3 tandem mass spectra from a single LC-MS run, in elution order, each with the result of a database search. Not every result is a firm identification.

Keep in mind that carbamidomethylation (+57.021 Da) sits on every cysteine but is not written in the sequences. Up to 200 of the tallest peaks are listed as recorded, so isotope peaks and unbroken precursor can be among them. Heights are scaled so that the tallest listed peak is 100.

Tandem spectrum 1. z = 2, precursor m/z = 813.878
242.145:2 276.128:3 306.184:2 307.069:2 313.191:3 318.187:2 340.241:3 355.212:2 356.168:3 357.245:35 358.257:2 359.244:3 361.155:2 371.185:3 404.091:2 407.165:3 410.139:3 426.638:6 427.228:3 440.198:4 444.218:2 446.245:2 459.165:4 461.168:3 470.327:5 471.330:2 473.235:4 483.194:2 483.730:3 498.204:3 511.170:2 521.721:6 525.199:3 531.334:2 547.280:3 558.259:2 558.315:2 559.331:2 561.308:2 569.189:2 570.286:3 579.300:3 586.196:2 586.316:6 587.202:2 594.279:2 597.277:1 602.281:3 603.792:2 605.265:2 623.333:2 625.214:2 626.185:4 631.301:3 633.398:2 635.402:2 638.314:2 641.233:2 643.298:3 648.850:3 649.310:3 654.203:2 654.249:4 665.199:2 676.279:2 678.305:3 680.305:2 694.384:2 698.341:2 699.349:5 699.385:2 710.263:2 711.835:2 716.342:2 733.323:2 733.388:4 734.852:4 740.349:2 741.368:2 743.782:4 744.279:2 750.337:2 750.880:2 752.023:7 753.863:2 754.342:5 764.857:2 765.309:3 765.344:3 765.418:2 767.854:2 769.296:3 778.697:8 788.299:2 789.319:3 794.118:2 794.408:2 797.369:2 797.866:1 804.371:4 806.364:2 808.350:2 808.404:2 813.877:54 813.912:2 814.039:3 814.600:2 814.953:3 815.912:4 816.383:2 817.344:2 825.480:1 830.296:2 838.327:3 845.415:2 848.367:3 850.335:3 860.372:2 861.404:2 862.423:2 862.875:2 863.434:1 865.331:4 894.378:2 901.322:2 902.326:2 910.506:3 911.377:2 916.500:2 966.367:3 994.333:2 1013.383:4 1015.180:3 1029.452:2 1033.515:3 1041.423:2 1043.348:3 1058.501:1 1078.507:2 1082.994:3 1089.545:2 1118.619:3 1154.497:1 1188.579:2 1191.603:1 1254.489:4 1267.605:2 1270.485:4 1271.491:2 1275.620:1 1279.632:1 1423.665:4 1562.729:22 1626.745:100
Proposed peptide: unassigned

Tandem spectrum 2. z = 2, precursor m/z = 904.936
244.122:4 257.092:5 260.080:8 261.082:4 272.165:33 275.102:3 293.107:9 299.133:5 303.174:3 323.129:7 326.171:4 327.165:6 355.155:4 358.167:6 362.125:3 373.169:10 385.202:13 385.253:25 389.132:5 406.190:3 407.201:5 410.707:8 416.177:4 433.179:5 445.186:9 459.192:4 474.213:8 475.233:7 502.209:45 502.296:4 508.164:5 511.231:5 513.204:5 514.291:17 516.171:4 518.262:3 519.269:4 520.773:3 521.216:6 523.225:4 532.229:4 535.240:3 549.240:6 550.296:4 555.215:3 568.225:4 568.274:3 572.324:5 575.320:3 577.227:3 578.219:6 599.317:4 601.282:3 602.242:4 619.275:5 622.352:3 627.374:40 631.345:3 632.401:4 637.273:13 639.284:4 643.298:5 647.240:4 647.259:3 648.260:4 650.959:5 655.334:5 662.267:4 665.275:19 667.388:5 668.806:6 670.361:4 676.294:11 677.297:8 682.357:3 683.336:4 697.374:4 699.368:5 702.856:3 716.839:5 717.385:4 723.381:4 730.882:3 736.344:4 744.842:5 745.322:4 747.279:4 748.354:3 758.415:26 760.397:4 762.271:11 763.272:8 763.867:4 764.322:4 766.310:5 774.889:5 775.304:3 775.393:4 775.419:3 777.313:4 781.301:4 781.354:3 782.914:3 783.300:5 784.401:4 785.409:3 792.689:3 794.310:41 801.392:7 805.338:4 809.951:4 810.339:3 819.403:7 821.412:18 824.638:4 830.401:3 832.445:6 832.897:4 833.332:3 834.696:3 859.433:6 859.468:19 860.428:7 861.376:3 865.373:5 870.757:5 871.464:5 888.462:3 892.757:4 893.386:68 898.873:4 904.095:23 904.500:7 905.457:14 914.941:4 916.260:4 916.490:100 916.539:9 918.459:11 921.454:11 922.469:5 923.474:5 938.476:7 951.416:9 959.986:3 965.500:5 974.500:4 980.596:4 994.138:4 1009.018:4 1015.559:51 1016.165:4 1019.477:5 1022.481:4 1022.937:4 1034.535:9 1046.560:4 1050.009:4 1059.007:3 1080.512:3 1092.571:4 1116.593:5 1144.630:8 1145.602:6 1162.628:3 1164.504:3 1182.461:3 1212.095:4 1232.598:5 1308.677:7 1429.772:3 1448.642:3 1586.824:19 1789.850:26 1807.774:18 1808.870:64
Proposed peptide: GSDLEYEVGTMIEIPR
Estimated confidence: 0.99
Other candidates: none close
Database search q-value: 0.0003
Identified fragments:
272.165 → y2
355.155 → b4-H2O
373.169 → b4
385.253 → y3
445.186 → internal SDLE
474.213 → a5
502.209 → b5
514.291 → y4
535.240 → internal LEYE
627.374 → y5
647.259 → b6-H2O
665.275 → b6
758.415 → y6
794.310 → b7
832.897 → y14²⁺
859.468 → y7
893.386 → b8
916.490 → y8
1015.559 → y9
1808.870 → precursor

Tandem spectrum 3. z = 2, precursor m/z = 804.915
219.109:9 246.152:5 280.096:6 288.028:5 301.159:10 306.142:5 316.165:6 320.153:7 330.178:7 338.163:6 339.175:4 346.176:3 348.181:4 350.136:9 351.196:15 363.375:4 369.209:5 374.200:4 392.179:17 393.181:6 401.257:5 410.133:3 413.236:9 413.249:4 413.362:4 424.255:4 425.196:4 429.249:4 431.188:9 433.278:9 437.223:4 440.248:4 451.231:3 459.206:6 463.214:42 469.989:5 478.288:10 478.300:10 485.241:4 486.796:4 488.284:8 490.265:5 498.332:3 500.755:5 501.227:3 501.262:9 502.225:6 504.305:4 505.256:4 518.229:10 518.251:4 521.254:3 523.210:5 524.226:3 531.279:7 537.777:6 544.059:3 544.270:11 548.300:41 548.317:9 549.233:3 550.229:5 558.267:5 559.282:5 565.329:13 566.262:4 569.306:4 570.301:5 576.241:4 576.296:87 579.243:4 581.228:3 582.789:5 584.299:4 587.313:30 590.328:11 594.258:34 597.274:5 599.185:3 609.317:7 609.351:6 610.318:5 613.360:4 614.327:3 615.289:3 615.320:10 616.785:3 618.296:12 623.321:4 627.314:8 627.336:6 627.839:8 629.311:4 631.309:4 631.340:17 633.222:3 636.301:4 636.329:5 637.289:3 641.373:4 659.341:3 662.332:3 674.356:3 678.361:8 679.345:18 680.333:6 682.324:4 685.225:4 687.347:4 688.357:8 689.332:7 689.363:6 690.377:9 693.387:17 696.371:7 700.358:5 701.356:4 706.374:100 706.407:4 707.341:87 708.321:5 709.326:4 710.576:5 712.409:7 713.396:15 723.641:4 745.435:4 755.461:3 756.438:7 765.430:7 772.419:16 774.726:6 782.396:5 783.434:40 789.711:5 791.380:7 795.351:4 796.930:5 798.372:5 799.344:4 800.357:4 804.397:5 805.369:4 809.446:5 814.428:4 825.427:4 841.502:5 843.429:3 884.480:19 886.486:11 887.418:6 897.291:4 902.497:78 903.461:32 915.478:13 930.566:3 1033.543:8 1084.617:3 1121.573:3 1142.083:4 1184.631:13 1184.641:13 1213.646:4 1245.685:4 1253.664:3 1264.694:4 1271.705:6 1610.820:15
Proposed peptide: IYDALMPVPALSFAT
Estimated confidence: 0.99
Other candidates: none close
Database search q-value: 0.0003
Identified fragments:
306.142 → internal SFA
316.165 → internal ALM
320.153 → y3-H2O
350.136 → internal YDA
369.209 → internal PALS
392.179 → b3
393.181 → b3 13C
425.196 → y4
463.214 → b4
478.300 → internal PVPAL
565.329 → internal PVPALS
576.296 → b5
587.313 → internal PALSFA
609.317 → y6
610.318 → y6 13C
679.345 → a6
688.357 → y7-H2O
689.332 → b6-H2O
689.363 → y7-H2O 13C
706.374 → y7
707.341 → b6
884.480 → y9-H2O
902.497 → y9
903.461 → b8
1033.543 → y10
1184.641 → b11
1253.664 → b12-H2O

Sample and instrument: Proteolytic enzyme: trypsin.